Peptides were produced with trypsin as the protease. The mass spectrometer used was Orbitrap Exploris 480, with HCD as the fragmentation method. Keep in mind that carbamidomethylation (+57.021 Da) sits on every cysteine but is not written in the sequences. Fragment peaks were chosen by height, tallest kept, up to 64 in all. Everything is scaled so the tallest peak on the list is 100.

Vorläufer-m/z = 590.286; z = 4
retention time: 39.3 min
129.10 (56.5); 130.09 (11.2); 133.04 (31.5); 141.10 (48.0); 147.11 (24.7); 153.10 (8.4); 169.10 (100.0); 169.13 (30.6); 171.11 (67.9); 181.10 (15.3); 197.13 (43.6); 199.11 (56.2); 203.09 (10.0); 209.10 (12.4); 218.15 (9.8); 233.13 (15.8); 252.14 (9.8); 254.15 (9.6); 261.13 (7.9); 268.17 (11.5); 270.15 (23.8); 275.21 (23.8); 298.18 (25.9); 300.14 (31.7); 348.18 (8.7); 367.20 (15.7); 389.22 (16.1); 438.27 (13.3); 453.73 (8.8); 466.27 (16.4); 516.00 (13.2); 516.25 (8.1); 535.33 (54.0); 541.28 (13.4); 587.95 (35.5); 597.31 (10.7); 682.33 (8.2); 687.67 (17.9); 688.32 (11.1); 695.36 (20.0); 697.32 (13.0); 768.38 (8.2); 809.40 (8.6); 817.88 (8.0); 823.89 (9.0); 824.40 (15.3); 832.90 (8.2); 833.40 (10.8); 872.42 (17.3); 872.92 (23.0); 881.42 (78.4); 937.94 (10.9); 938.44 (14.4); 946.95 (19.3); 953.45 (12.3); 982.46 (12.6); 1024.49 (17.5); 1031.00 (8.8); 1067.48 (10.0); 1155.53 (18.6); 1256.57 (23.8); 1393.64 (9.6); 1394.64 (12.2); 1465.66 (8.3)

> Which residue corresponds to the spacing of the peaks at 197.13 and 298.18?
Delta = 101.05; match: threonine (T) (residue mass 101.05).

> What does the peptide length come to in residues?
21 residues in total.

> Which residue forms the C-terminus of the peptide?
That is lysine (K).

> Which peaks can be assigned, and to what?
147.11 y1 +K
275.21 y2 +K
438.27 y3 +Y
535.33 y4 +P
268.17 y4²⁺
695.36 y5 +C
348.18 y5²⁺
824.40 y6 +E
953.45 y7 +E
1024.49 y8 +A
1155.53 y9 +M
1256.57 y10 +T
1393.64 y11 +H
697.32 y11²⁺
832.90 y14²⁺ +TVA
881.42 y15²⁺ +P
587.95 y15³⁺
946.95 y16²⁺ +M
982.46 y17²⁺ +A
1031.00 y18²⁺ +P
687.67 y18³⁺
516.00 y18⁴⁺
197.13 b2 +VP
298.18 b3 +T
466.27 b5 +PA
597.31 b6 +M
129.10 y1-H2O
130.09 y1-NH3
688.32 y11-H2O²⁺
823.89 y14-H2O²⁺
872.42 y15-H2O²⁺
872.92 y15-NH3²⁺
937.94 y16-H2O²⁺
169.13 a2
141.10 internal PA-CO
169.10 internal PA
171.11 internal VA
181.10 internal PT-H2O
199.11 internal PT
203.09 internal AM
209.10 internal AH
233.13 internal PY-CO
252.14 internal TPA-H2O
261.13 internal PY
270.15 internal TPA
300.14 internal PAM
367.20 internal PTPA
389.22 internal PYK
133.04 imm C(cam)
516.25 y18⁴⁺ iso1
833.40 y14²⁺ iso1
938.44 y16-H2O²⁺ iso1
1394.64 y11 iso1

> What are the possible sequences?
{"VPTPAMPTVAHTMAEECPYKK": "99%"}